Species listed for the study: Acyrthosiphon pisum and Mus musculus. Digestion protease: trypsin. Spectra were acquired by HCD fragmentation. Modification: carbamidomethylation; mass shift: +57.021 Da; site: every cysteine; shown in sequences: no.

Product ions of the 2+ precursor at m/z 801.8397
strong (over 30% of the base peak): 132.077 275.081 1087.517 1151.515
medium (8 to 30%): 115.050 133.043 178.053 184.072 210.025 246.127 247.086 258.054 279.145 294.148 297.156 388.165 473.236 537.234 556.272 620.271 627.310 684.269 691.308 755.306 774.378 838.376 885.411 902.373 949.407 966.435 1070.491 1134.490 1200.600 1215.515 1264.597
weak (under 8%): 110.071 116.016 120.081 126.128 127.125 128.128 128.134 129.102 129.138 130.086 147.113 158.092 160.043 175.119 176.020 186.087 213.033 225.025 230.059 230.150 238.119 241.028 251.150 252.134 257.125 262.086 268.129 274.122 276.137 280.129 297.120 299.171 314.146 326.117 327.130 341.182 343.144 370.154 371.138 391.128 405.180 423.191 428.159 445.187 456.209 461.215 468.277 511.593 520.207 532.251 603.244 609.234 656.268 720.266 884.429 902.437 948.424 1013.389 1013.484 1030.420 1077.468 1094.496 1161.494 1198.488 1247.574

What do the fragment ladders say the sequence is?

The precursor, m/z 801.8397 with charge state 2+, has neutral mass 1601.665 Da.

y series (read from the C-terminus; start 19.018, water plus a proton):
y1 147.113: +128.095 = K
y2 294.148: +147.035 = M(+15.99)
y3 423.191: +129.043 = E
y4 537.234: +114.043 = N
y5 684.269: +147.035 = M(+15.99)
y6 755.306: +71.037 = A
y7 902.373: +147.067 = F
y ion 1215.515: +313.142 = an unread stretch
From the last y ion to the whole peptide (MH+): 387.16 = an unread stretch

From the N-terminus, the b series, with one proton (1.007) as its origin:
b2 275.081: +274.074 = tentatively C(+57.02) + N, order unknown
b3 388.165: +113.084 = L/I
b4 445.187: +57.022 = G

Across the two ladders, b 445.187 to the complement of y 902.373: 256.12 = a mass that would fit Q + Q

Result: {274.074}LG{256.12}FAM(+15.99)NEM(+15.99)K, incomplete where a mass is shown. I and L are not distinguished.

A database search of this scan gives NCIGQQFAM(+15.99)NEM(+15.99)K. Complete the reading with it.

274.074 Da is NC(+57.02), whose residues add up to 274.074.
256.12 Da is QQ, whose residues add up to 256.117.
Calculated mass 1601.664 Da; observed 1601.665 Da.

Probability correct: 99%
Peak annotations: 120.081 -> F immonium; 129.102 -> y1-18; 130.086 -> y1-17; 133.043 -> C(cam) immonium; 147.113 -> y1; 230.150 -> y2-64; 247.086 -> a2; 258.054 -> b2-17; 275.081 -> b2; 276.137 -> y2-18; 294.148 -> y2; 299.171 -> IGQ internal; 314.146 -> GQQ internal; 370.154 -> b3-18; 371.138 -> b3-17; 388.165 -> b3; 391.128 -> M(+15.99)NE internal; 405.180 -> y3-18; 423.191 -> y3; 428.159 -> b4-17; 445.187 -> b4; 461.215 -> GQQF internal; 473.236 -> y4-64; 520.207 -> y4-17; 537.234 -> y4; 620.271 -> y5-64; 684.269 -> y5; 691.308 -> y6-64; 755.306 -> y6; 838.376 -> y7-64; 902.373 -> y7; 966.435 -> y8-64; 1094.496 -> y9-64; 1151.515 -> y10-64; 1198.488 -> y10-17; 1215.515 -> y10; 1264.597 -> y11-64